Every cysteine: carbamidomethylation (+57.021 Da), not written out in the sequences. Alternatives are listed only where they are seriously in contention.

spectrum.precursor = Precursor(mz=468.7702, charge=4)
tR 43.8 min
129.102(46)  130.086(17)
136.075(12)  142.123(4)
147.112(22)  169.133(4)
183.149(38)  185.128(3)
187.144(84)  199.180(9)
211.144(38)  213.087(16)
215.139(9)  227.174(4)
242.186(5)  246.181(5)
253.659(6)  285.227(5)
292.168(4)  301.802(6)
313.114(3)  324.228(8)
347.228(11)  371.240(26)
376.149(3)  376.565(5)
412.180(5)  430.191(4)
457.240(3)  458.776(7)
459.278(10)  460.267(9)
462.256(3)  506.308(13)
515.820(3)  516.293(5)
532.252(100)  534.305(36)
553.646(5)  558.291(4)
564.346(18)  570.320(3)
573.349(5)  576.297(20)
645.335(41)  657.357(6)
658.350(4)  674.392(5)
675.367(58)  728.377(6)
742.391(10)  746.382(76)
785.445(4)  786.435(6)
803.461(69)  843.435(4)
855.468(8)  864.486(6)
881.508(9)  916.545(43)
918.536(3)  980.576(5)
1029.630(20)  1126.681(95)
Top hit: TIRYPDPLIKVNDTVK
Reliability: 0.99
Monoisotopic mass: 1871.0516 Da; Matched intensity: 83%; Cleavages seen: 13 of 15; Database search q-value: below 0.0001; Organism: Sordaria macrospora; Order not fixed by the main ion series: T1-I2, P5-D6
Identified fragments:
y_1 147.112
y_2 246.181
y_3 347.228
y_4 462.256
y_5 576.297
y_6 675.367
y_7 803.461
y_8 916.545
y_8++ 458.776
y_9 1029.630
y_10 1126.681
b_2 215.139
b_3 371.240
b_4 534.305
b_6 746.382
b_7 843.435
y_1-H2O 129.102
y_1-NH3 130.086
y_5-H2O 558.291
y_6-H2O 657.357
y_7-H2O 785.445
y_7-NH3 786.435
y_9-H2O++ 506.308
b_4-H2O 516.293
b_6-H2O 728.377
a_2 187.144
int PL-CO 183.149
int LI-CO 199.180
int PL 211.144
int PD 213.087
int LI 227.174
int IK 242.186
int PLI 324.228
int YPD 376.149
int VNDT 430.191
int KVND 457.240
int RYPD 532.252
imm. Y 136.075

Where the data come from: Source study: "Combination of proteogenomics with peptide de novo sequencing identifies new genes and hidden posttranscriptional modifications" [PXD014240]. The sample was sourced from Sordaria macrospora. Sample details: strain: R19027 (wild type); genotype: wild type; genome: PRJNA391581; material: mycelium; time: 7 days; medium: BMM liquid medium; method: trypsin digestion, pH 8. Proteins were proteolysed with trypsin.